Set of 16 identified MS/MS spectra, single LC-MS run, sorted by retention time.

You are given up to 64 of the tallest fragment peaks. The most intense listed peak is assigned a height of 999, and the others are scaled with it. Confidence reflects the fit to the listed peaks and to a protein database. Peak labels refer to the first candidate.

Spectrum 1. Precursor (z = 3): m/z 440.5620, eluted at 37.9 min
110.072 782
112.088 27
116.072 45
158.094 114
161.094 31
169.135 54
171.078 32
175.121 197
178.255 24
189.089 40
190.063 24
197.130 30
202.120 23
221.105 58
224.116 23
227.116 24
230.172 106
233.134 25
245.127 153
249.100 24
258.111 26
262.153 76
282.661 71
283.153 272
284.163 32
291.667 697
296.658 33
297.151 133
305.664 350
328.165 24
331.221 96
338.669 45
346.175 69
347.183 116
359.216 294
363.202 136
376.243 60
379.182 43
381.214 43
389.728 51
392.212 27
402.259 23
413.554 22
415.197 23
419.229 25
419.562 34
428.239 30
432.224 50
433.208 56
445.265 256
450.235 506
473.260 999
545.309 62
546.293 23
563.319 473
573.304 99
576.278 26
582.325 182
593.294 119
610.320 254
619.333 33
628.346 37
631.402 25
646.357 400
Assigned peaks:
ion	m/z
y1 +R	175.121
y2 +S	262.153
y3 +T	363.202
y4 +S	450.235
y5 +L	563.319
b1 +[TMT6plex]-E	359.216
b2 +N	473.260
b3 +H	610.320
b3^2	305.664
b4^2 +M[Oxidation]	379.182
y1-17	158.094
y2-17	245.127
y3-17	346.175
y4-18	432.224
y4-17	433.208
y5-18	545.309
y5-17	546.293
y6-64	646.357
b3-17	593.294
b3-18^2	296.658
b3-17^2	297.151
a1	331.221
a2	445.265
a3	582.325
precursor-64^3	419.229
int(ST-28)	161.094
int(ST-18)	171.078
int(ST)	189.089
imm(H)	110.072
imm(R-17)	112.088
cleaved tag	230.172
precursor-64^3 M+1	419.562
Peptide: [TMT6plex]-ENHM[Oxidation]LSTSR
Conf.: 99%

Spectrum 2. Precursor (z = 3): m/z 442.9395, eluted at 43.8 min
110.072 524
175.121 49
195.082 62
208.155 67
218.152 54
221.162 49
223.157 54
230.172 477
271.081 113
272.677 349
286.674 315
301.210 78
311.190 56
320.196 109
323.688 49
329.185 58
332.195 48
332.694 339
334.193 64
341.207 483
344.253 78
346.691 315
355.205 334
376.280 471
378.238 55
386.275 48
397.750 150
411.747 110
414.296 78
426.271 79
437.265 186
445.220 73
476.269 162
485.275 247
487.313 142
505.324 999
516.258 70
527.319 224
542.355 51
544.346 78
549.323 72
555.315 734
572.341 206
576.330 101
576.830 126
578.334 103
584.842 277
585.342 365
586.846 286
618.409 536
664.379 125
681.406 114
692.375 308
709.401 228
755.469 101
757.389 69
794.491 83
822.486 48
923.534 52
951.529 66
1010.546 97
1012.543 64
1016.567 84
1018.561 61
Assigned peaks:
ion	m/z
y1 +K[TMT6plex]	376.280
y2 +E	505.324
y3 +L	618.409
y4 +H	755.469
y4^2	378.238
b1 +[TMT6plex]-R	386.275
b3 +GE	572.341
b3^2	286.674
b4 +H	709.401
b4^2	355.205
b5 +L	822.486
b5^2	411.747
b6 +E	951.529
b6^2	476.269
y2-18	487.313
b2-17	426.271
b3-17	555.315
b4-17	692.375
b4-17^2	346.691
a3	544.346
a4	681.406
a5	794.491
a6	923.534
precursor-17^3	437.265
imm(H)	110.072
cleaved tag	230.172
Peptide: [TMT6plex]-RGEHLEK[TMT6plex]
Conf.: 98%

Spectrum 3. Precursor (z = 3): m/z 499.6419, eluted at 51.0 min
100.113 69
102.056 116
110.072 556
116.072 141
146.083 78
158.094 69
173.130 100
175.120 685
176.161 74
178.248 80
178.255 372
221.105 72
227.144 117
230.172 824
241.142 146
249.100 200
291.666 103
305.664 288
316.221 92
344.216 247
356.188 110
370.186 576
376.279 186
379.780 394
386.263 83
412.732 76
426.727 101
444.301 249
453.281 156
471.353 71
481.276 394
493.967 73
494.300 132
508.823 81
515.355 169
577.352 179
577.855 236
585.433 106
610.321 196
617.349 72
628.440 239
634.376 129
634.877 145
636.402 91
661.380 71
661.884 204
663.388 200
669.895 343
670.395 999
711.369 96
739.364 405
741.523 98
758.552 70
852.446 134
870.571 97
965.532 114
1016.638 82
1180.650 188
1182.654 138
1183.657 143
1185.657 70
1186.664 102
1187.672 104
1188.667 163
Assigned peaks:
ion	m/z
y1 +R	175.120
y4 +ILK[TMT6plex]	758.552
y4^2	379.780
y5^2 +E	444.301
y6 +E	1016.638
y6^2	508.823
y7^2 +H	577.352
b1 +[TMT6plex]-N	344.216
b2 +H	481.276
b2^2	241.142
b3 +E	610.321
b3^2	305.664
b4 +E	739.364
b4^2	370.186
b5 +I	852.446
b5^2	426.727
b6 +L	965.532
y1-17	158.094
y2-17	515.355
y3-17	628.440
y4-17	741.523
y5-17	870.571
a1	316.221
a2	453.281
a4	711.369
precursor-17^3	493.967
int(LK[TMT6plex])	471.353
imm(E)	102.056
imm(H)	110.072
cleaved tag	230.172
y7^2 M+1	577.855
Peptide: [TMT6plex]-NHEEILK[TMT6plex]R
Conf.: 99%

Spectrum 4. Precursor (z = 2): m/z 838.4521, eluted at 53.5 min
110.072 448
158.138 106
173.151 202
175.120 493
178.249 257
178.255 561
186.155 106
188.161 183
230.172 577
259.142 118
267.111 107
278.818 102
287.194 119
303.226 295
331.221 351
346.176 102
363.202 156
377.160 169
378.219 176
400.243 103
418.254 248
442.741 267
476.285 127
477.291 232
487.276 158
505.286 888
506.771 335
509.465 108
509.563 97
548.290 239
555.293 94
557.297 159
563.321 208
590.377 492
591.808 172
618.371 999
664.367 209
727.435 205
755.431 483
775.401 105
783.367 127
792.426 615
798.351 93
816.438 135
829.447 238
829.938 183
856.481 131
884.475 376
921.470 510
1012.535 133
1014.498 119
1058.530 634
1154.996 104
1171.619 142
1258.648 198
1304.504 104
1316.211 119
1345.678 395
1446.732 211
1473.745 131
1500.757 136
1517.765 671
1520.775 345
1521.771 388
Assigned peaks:
ion	m/z
y1 +R	175.120
y3 +ST	363.202
y4 +L	476.285
y5 +S	563.321
y6 +T	664.367
y7 +Q	792.426
y8 +E	921.470
y9 +H	1058.530
y10 +L	1171.619
y11 +S	1258.648
y12 +S	1345.678
b1 +[TMT6plex]-T	331.221
b2 +S	418.254
b3 +S	505.286
b4 +L	618.371
b5 +H	755.431
b6 +E	884.475
b6^2	442.741
b7 +Q	1012.535
b7^2	506.771
b8^2 +T	557.297
y2-17	259.142
y3-17	346.176
y7-17	775.401
b2-18	400.243
b3-18	487.276
b8-18^2	548.290
b9-18^2	591.808
a1	303.226
a3	477.291
a4	590.377
a5	727.435
a6	856.481
precursor-18^2	829.447
precursor-17^2	829.938
int(HE)	267.111
imm(H)	110.072
cleaved tag	230.172
Peptide: [TMT6plex]-TSSLHEQTSLSTR
Conf.: 99%

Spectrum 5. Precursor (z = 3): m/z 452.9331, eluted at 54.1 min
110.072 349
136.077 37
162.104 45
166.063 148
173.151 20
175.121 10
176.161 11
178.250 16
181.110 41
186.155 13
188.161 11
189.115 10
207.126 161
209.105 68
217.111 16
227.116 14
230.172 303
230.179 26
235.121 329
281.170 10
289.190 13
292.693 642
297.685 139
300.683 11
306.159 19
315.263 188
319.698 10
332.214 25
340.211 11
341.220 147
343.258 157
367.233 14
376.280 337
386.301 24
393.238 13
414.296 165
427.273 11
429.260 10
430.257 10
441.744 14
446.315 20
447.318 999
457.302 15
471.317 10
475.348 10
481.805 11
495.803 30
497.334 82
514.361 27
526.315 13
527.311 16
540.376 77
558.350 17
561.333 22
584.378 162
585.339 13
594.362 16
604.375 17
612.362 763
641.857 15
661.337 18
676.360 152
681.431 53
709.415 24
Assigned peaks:
ion	m/z
y1 +K[TMT6plex]	376.280
y2 +A	447.318
y3 +H	584.378
y3^2	292.693
y4 +P	681.431
y4^2	341.220
b1 +[TMT6plex]-I	343.258
b2 +A	414.296
b3 +M[Oxidation]	561.333
b4 +D	676.360
b3-64	497.334
b4-64	612.362
b5-64	709.415
a1	315.263
a2	386.301
int(HA-28)	181.110
int(PH-28)	207.126
int(HA)	209.105
int(PH)	235.121
int(PHA)	306.159
imm(H)	110.072
cleaved tag	230.172
Peptide: [TMT6plex]-IAM[Oxidation]DPHAK[TMT6plex]
Conf.: 99%

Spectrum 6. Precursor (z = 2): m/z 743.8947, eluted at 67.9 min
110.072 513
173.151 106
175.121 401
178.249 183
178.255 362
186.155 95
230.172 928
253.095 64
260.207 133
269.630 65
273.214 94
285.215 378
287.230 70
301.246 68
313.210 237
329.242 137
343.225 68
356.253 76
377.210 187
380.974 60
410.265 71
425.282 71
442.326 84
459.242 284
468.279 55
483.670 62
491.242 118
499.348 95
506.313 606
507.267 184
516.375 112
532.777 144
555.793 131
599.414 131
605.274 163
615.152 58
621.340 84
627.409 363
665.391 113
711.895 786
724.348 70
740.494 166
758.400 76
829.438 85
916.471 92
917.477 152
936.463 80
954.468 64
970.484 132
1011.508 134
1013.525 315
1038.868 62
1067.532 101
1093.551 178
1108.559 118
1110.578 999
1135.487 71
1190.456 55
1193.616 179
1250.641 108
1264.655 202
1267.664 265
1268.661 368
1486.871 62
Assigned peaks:
ion	m/z
y1 +R	175.121
y4 +FAL	506.313
y5 +D	621.340
y6 +H	758.400
y7 +A	829.438
y8 +S	916.471
y9 +P	1013.525
y9^2	507.267
y10 +P	1110.578
y10^2	555.793
b1 +[TMT6plex]-M[Oxidation]	377.210
b7^2	491.242
y10-17	1093.551
b2-64	410.265
b5-64	665.391
b7-64	917.477
precursor-64^2	711.895
int(PPSAHD)	605.274
imm(H)	110.072
cleaved tag	230.172
Peptide: [TMT6plex]-M[Oxidation]PPSAHDFALR
Conf.: 99%

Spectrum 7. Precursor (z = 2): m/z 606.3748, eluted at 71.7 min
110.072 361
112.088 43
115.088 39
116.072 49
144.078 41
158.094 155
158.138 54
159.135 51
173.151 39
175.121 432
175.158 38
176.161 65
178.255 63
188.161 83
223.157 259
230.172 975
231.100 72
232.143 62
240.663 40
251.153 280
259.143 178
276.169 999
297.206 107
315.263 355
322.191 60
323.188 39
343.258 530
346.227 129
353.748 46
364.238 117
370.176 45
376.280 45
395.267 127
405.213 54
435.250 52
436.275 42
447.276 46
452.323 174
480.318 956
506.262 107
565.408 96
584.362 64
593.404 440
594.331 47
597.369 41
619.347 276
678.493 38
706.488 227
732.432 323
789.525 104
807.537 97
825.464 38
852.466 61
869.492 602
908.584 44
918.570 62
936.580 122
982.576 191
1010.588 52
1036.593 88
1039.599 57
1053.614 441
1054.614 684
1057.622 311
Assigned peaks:
ion	m/z
y1 +R	175.121
y2 +T	276.169
y3 +E	405.213
y4 +T	506.262
y5 +L	619.347
y6 +I	732.432
y7 +H	869.492
y7^2	435.250
b1 +[TMT6plex]-L	343.258
b2 +H	480.318
b3 +I	593.404
b4 +L	706.488
b4^2	353.748
b5 +T	807.537
b6 +E	936.580
y1-17	158.094
y2-17	259.143
y7-17	852.466
b5-18	789.525
b5-18^2	395.267
b6-18	918.570
a1	315.263
a2	452.323
a3	565.408
a4	678.493
a6	908.584
precursor-18^2	597.369
int(HI-28)	223.157
int(TE)	231.100
int(HI)	251.153
int(HIL)	364.238
imm(H)	110.072
imm(R-17)	112.088
cleaved tag	230.172
Peptide: [TMT6plex]-LHILTETR
Conf.: 99%

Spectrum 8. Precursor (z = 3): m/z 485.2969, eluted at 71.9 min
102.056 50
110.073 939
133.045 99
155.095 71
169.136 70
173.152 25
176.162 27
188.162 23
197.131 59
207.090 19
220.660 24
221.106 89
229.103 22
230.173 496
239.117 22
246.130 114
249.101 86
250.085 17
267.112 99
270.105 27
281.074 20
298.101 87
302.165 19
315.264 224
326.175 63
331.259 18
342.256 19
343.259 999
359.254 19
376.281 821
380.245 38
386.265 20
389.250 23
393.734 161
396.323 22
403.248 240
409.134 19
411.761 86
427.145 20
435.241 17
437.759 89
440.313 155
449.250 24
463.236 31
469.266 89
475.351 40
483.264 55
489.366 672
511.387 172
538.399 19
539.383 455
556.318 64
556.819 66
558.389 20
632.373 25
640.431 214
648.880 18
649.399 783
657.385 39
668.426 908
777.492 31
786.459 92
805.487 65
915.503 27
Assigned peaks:
ion	m/z
y1 +K[TMT6plex]	376.281
y2 +I	489.366
y3 +C[Carbamidomethyl]	649.399
y4 +H	786.459
y4^2	393.734
y5 +E	915.503
y7^2 +PV	556.318
b1 +[TMT6plex]-L	343.259
b2 +P	440.313
b3 +V	539.383
b4 +E	668.426
b5 +H	805.487
b5^2	403.248
b6^2 +C[Carbamidomethyl]	483.264
y1-17	359.254
y3-17	632.373
y5-18^2	449.250
a1	315.264
a3	511.387
a4	640.431
a5	777.492
int(PV-28)	169.136
int(PV)	197.131
int(EH-28)	239.117
int(EH-18)	249.101
int(EH)	267.112
int(HC[Carbamidomethyl]-28)	270.105
int(HC[Carbamidomethyl])	298.101
int(PVE)	326.175
int(EHC[Carbamidomethyl]-18)	409.134
int(EHC[Carbamidomethyl])	427.145
int(PVEH)	463.236
imm(E)	102.056
imm(H)	110.073
imm(C(cam))	133.045
cleaved tag	230.173
y7^2 M+1	556.819
Peptide: [TMT6plex]-LPVEHC[Carbamidomethyl]IK[TMT6plex]
Conf.: 99%

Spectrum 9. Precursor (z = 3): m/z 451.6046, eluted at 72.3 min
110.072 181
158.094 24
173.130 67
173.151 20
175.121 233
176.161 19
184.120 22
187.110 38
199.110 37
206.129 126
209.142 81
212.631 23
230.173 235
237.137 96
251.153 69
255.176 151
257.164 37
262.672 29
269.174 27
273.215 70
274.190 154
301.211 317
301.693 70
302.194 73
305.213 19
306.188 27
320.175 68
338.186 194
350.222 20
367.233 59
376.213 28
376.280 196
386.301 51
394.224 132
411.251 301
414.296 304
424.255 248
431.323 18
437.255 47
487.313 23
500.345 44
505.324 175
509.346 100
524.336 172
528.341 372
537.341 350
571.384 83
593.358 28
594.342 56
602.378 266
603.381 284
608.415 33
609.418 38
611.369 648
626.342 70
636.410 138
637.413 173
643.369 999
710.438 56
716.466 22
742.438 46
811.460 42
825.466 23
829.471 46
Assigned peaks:
ion	m/z
y1 +R	175.121
y2 +V	274.190
y3 +H	411.251
y3^2	206.129
y4 +L	524.336
y4^2	262.672
y5 +S	611.369
y5^2	306.188
y6 +V	710.438
y7 +D	825.466
b1 +[TMT6plex]-A	301.211
b2 +L	414.296
b3 +N	528.341
b4 +D	643.369
b5 +V	742.438
b6 +S	829.471
y1-17	158.094
y2-17	257.164
y3-17	394.224
y5-18	593.358
y5-17	594.342
b4-17	626.342
b6-18	811.460
a1	273.215
a2	386.301
a3	500.345
int(VS)	187.110
int(HV-28)	209.142
int(HV)	237.137
int(LH)	251.153
int(SLH-18)	320.175
int(SLH)	338.186
int(LHV)	350.222
int(VSLH)	437.255
imm(H)	110.072
cleaved tag	230.173
Peptide: [TMT6plex]-ALNDVSLHVR
Conf.: 99%

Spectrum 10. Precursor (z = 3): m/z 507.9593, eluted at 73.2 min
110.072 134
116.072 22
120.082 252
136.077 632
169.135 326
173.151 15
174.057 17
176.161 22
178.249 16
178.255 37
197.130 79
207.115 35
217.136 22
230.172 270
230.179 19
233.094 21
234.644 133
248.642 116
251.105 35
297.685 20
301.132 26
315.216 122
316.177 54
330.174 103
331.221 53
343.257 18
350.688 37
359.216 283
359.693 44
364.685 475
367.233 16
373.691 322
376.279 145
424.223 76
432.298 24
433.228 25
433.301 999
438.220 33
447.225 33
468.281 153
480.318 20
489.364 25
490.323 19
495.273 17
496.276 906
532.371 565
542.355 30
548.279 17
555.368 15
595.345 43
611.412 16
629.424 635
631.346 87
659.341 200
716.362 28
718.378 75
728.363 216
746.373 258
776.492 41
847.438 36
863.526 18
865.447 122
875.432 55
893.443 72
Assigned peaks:
ion	m/z
y1 +K[TMT6plex]	376.279
y2 +G	433.301
y3 +V	532.371
y4 +P	629.424
y4^2	315.216
y5 +F	776.492
y6 +S	863.526
b1 +[TMT6plex]-E	359.216
b2 +H	496.276
b2^2	248.642
b3 +Y	659.341
b3^2	330.174
b4 +S	746.373
b4^2	373.691
b5 +F	893.443
b5^2	447.225
y4-18	611.412
b4-18	728.363
b4-18^2	364.685
b5-18	875.432
b5-18^2	438.220
a1	331.221
a2	468.281
a3	631.346
a4	718.378
a5	865.447
int(PV-28)	169.135
int(PV)	197.130
int(YS-18)	233.094
int(YS)	251.105
int(HY)	301.132
imm(H)	110.072
imm(F)	120.082
imm(Y)	136.077
cleaved tag	230.172
Peptide: [TMT6plex]-EHYSFPVGK[TMT6plex]
Conf.: 99%

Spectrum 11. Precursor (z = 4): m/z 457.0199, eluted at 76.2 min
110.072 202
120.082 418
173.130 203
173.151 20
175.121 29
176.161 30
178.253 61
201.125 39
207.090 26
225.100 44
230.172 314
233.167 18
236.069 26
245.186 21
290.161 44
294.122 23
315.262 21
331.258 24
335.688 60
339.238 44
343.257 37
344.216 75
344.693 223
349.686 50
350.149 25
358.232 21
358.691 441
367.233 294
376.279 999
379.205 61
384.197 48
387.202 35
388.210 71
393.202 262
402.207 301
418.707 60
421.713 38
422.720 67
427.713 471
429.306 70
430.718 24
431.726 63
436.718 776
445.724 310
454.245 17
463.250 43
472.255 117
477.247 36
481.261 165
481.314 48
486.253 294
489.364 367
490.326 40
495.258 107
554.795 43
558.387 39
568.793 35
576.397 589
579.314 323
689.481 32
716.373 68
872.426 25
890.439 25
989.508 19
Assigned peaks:
ion	m/z
y1 +K[TMT6plex]	376.279
y2 +L	489.364
y2^2	245.186
y3 +S	576.397
y4 +I	689.481
b1 +[TMT6plex]-H	367.233
b3 +PD	579.314
b3^2	290.161
b4 +H	716.373
b4^2	358.691
b5^2 +S	402.207
b6 +S	890.439
b6^2	445.724
b7 +V	989.508
b7^2	495.258
b8^2 +F	568.793
y3-18	558.387
b4-18^2	349.686
b5-18^2	393.202
b6-18	872.426
b6-18^2	436.718
b7-18^2	486.253
a1	339.238
int(IS-28)	173.130
int(IS)	201.125
int(HS-18)	207.090
int(HS)	225.100
int(PDH)	350.149
imm(H)	110.072
imm(F)	120.082
cleaved tag	230.172
Peptide: [TMT6plex]-HPDHSSVFISLK[TMT6plex]
Conf.: 99%

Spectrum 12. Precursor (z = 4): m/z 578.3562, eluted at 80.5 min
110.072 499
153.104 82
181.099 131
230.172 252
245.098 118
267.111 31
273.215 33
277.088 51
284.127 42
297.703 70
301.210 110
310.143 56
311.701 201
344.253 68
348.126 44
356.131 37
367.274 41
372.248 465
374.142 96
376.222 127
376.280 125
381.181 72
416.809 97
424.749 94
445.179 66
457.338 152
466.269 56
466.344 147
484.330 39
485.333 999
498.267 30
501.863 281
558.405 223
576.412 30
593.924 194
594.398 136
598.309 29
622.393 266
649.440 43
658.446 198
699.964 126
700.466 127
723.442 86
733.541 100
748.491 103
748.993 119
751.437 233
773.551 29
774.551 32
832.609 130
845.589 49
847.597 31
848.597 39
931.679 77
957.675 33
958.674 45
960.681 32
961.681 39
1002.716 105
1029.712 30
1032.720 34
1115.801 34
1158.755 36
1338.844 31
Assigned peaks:
ion	m/z
y1 +K[TMT6plex]	376.280
y2 +K[TMT6plex]	733.541
y2^2	367.274
y3 +V	832.609
y3^2	416.809
y4 +V	931.679
y4^2	466.344
y5 +A	1002.716
y5^2	501.863
y6 +L	1115.801
y6^2	558.405
y7^2 +A	593.924
y8^2 +E	658.446
b1 +[TMT6plex]-A	301.210
b2 +A	372.248
b3 +L	485.333
b4 +H	622.393
b4^2	311.701
b5 +E	751.437
b5^2	376.222
b6^2 +P	424.749
b7^2 +M[Oxidation]	498.267
b9^2 +EA	598.309
y8-18^2	649.440
a1	273.215
a2	344.253
a3	457.338
a4	594.398
a5	723.442
int(PM[Oxidation])	245.098
int(HE)	267.111
int(M[Oxidation]E)	277.088
int(M[Oxidation]EA)	348.126
int(EPM[Oxidation]-18)	356.131
int(EPM[Oxidation])	374.142
int(PM[Oxidation]EA)	445.179
imm(H)	110.072
cleaved tag	230.172
Peptide: [TMT6plex]-AALHEPM[Oxidation]EALAVVK[TMT6plex]K[TMT6plex]
Conf.: 99%

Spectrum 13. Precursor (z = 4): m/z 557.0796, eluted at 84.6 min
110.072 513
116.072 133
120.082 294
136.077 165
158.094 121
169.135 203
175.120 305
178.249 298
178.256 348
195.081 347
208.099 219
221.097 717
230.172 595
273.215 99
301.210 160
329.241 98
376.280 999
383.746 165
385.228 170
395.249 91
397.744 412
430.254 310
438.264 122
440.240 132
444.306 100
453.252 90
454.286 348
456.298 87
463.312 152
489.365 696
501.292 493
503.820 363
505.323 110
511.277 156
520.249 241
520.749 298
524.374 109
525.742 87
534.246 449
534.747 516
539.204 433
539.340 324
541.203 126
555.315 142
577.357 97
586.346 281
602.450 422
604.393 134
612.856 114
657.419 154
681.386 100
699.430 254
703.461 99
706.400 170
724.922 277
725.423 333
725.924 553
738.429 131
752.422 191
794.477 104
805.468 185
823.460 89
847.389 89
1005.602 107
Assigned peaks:
ion	m/z
y1 +K[TMT6plex]	376.280
y2 +S	463.312
y3 +N	577.357
y4 +E	706.400
y5 +V	805.468
b4	657.419
b5 +H	794.477
b5^2	397.744
b6^2 +I	454.286
b7^2 +V	503.820
b8^2 +A	539.340
b9^2 +M[Oxidation]	612.856
imm(H)	110.072
cleaved tag	230.172
Peptide: [TMT6plex]-LLSNHIVAM[Oxidation]PVVENSK[TMT6plex]
Conf.: 99%

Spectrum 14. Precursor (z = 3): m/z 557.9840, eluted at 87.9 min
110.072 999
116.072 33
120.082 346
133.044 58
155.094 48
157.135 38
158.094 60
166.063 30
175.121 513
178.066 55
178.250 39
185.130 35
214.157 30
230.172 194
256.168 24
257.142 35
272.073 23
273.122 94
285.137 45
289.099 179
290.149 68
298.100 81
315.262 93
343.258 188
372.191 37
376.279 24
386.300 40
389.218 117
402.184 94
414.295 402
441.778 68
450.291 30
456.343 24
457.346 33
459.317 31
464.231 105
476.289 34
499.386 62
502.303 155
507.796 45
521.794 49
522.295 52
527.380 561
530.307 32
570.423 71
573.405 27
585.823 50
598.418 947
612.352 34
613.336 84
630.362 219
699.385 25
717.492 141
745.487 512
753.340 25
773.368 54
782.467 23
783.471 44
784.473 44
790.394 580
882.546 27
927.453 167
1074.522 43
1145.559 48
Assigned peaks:
ion	m/z
y1 +R	175.121
y2 +D	290.149
y3 +V	389.218
y4 +I	502.303
y5 +Q	630.362
y6 +C[Carbamidomethyl]	790.394
y7 +H	927.453
y7^2	464.231
y8 +F	1074.522
y9 +A	1145.559
b1 +[TMT6plex]-I	343.258
b2 +A	414.295
b3 +L	527.380
b4 +A	598.418
b5 +F	745.487
b6 +H	882.546
b6^2	441.778
b7^2 +C[Carbamidomethyl]	521.794
b8^2 +Q	585.823
y1-17	158.094
y2-17	273.122
y3-17	372.191
y5-18	612.352
y5-17	613.336
y6-17	773.368
a1	315.262
a2	386.300
a3	499.386
a4	570.423
a5	717.492
int(AL-28)	157.135
int(AL)	185.130
int(ALA)	256.168
int(FH-28)	257.142
int(FH)	285.137
int(C[Carbamidomethyl]Q)	289.099
int(HC[Carbamidomethyl])	298.100
int(C[Carbamidomethyl]QI)	402.184
imm(H)	110.072
imm(F)	120.082
imm(C(cam))	133.044
cleaved tag	230.172
b7^2 M+1	522.295
Peptide: [TMT6plex]-IALAFHC[Carbamidomethyl]QIVDR
Conf.: 99%

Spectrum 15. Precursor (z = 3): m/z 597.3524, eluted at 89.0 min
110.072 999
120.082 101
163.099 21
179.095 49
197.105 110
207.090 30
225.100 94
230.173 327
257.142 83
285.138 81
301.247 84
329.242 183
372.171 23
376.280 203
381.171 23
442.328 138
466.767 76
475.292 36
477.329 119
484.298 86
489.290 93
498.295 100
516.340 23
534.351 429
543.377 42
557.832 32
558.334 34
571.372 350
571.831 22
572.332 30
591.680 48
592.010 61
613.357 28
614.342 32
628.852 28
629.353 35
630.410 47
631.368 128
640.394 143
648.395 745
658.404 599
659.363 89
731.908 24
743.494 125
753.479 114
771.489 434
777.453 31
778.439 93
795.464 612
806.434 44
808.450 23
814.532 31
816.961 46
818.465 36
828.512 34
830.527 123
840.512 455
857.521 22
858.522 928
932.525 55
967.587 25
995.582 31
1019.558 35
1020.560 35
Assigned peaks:
ion	m/z
y1 +K[TMT6plex]	376.280
y2 +T	477.329
y3 +G	534.351
y4 +N	648.395
y5 +F	795.464
y6 +H	932.525
y6^2	466.767
y7 +S	1019.558
b1 +[TMT6plex]-V	329.242
b2 +L	442.328
b3 +E	571.372
b4 +S	658.404
b5 +L	771.489
b6 +S	858.522
b7 +H	995.582
b7^2	498.295
b8^2 +F	571.831
b9^2 +N	628.852
y3-18	516.340
y4-17	631.368
y5-18	777.453
y5-17	778.439
b4-18	640.394
b5-18	753.479
b6-18	840.512
b7-18^2	489.290
a1	301.247
a3	543.377
a4	630.410
a5	743.494
a6	830.527
a7	967.587
precursor-17^3	591.680
int(SH-28)	197.105
int(SH-18)	207.090
int(SH)	225.100
int(HF-28)	257.142
int(HF)	285.138
int(SHF)	372.171
imm(H)	110.072
imm(F)	120.082
cleaved tag	230.173
b8^2 M+1	572.332
precursor-17^3 M+1	592.010
b9^2 M+1	629.353
y7 M+1	1020.560
Peptide: [TMT6plex]-VLESLSHFNGTK[TMT6plex]
Conf.: 99%

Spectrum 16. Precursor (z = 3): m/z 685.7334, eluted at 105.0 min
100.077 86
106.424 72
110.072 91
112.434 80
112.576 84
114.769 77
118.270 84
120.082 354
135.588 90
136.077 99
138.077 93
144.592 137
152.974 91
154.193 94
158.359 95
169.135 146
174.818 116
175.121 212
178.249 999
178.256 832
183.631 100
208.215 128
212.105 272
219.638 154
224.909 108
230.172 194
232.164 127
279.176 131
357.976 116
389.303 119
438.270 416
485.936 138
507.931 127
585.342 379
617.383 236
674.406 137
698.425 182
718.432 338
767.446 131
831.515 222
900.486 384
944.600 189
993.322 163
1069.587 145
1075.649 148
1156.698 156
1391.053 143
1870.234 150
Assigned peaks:
ion	m/z
y1 +R	175.121
y5	617.383
y6 +T	718.432
y7 +I	831.515
y8 +L	944.600
b2 +[TMT6plex]-AH	438.270
b2^2	219.638
b3 +F	585.342
b4 +L	698.425
b6 +SD	900.486
b5-18	767.446
imm(H)	110.072
imm(F)	120.082
cleaved tag	230.172
Peptide: [TMT6plex]-AHFLSDPNLITPVFVR
Conf.: 99%

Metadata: Sample source (organism): Desulfitobacterium hafniense DCB-2. Sample conditions: strain: DCB-2; material: cells; extract: OFF-Gel peptide fraction; fraction: 09. Protein cleavage by trypsin. Spectra from Orbitrap Fusion Lumos, fragmentation method HCD.